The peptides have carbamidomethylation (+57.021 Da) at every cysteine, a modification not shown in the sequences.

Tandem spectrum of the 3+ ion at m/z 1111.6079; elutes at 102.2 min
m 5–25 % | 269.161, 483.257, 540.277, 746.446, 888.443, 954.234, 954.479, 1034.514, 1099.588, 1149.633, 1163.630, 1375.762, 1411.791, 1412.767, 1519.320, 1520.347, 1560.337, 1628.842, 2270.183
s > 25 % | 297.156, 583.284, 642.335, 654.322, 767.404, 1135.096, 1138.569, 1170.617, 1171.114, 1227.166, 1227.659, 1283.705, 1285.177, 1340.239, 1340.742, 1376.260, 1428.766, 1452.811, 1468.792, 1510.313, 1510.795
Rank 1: (carb)-GPVTNAAILLAPVSMLSSDFRPSLPLPHFNK - probable
Mods: carbamylation on the N-terminus | Molecular formula: C152H242N40O42S | Calculated mass: 3331.7751 Da | Taxon: Homo sapiens | Precursor neutral mass: 3331.802 Da | Stretches of unproven order: G1-V3, T4-A6, P12-D19, F20-R21, P22-L26, P27-K31
Assigned peaks:
642.34 → y5
1149.63 → y10
1452.81 → y12
1135.10 → y20 2+
1170.62 → y21 2+
1227.17 → y22 2+
1283.71 → y23 2+
1340.24 → y24 2+
1375.76 → y25 2+
297.16 → b3
583.28 → b6
654.32 → b7
767.40 → b8
1510.31 → y28-NH3 2+
269.16 → a3
483.26 → int. PVTNA
1171.11 → y21 2+ isotope
1227.66 → y22 2+ isotope
1340.74 → y24 2+ isotope
1376.26 → y25 2+ isotope

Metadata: Taxonomy: Homo sapiens. The sample: strain: U2OS; treatment: hydroxyurea; time: 24 h; extract: His10-SUMO-2 conjugate purification (denaturing). The peptides result from digestion with trypsin. How were the ions fragmented? By HCD.